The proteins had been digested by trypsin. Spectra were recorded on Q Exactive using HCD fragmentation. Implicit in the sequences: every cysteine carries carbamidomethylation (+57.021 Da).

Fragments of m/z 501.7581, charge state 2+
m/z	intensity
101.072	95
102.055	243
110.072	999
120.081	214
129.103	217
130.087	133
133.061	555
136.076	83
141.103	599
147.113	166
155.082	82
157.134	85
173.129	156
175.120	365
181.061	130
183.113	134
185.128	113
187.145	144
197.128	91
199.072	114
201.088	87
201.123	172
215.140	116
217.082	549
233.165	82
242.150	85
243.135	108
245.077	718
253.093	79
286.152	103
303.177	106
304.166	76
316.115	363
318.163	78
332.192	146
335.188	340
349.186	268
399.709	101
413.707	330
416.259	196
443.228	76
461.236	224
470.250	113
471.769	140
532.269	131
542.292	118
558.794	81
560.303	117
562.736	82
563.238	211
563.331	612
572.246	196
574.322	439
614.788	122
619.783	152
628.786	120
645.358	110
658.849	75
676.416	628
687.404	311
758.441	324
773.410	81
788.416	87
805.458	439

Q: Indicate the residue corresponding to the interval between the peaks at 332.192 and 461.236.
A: The residue matching the gap of 129.044 is glutamate (E), residue mass 129.043.

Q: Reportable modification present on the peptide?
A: Nope.

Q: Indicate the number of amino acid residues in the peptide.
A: The peptide is 9 residues long.

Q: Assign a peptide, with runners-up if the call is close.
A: DEALLENAK
Estimated confidence: 0.99
Other possibilities: none

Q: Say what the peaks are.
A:
* 102.06 = imm E
* 129.10 = y1-H2O
* 130.09 = y1-NH3
* 147.11 = y1
* 201.12 = y2-NH3
* 217.08 = a2
* 245.08 = b2
* 316.12 = b3
* 332.19 = y3
* 443.23 = y4-H2O
* 461.24 = y4
* 574.32 = y5
* 687.40 = y6
* 758.44 = y7